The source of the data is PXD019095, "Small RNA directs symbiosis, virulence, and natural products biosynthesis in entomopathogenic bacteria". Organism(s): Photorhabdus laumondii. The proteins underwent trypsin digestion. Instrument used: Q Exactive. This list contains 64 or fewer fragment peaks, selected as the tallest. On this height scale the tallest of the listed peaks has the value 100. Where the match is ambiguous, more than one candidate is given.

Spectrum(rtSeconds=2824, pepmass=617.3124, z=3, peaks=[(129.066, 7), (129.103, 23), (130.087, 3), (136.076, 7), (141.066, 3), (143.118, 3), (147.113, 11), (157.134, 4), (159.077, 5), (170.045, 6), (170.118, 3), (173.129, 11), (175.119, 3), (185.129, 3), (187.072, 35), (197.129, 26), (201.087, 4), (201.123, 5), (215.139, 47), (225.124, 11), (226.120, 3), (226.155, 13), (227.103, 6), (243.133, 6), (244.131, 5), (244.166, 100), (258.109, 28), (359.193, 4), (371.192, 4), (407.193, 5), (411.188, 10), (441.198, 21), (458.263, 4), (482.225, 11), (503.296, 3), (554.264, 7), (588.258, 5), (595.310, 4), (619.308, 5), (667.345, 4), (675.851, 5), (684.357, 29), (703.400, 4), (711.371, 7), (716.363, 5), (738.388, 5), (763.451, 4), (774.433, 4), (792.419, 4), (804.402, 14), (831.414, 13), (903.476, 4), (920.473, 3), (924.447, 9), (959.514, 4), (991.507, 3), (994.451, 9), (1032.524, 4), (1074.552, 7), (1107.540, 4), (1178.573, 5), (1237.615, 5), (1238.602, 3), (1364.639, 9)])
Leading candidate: EIGEALYDKFPEVDPK
Match confidence: very strong
Molecular formula: C85H128N18O28; Calculated monoisotopic mass: 1848.9145 Da; Error: +0.4 ppm; Matched intensity: 73%; Bonds covered: 11 of 15; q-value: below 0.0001; Residues whose order the peaks leave open: E1-I2, G3-E4, K9-F10, P11-E12
Marked peaks: {"129.103": "y1-H2O", "130.087": "y1-NH3", "136.076": "immonium Y", "147.113": "y1", "157.134": "int(AL-CO)", "159.077": "int(GE-CO)", "185.129": "int(AL)", "187.072": "int(GE)", "201.087": "int(EA)", "215.139": "a2", "225.124": "b2-H2O", "226.155": "y2-H2O", "227.103": "int(PE)", "243.133": "b2", "244.131": "int(DK)", "244.166": "y2", "258.109": "int(GEA)", "359.193": "y3", "371.192": "int(IGEA)", "407.193": "int(YDK)", "411.188": "b4-H2O", "441.198": "int(PEVD)", "458.263": "y4", "482.225": "b5-H2O", "554.264": "int(YDKF)", "595.310": "b6-H2O", "619.308": "y10^2+", "675.851": "y11^2+", "684.357": "y6", "711.371": "y12^2+", "804.402": "y14^2+", "959.514": "y8", "1074.552": "y9", "1237.615": "y10", "1238.602": "y10 isotope"}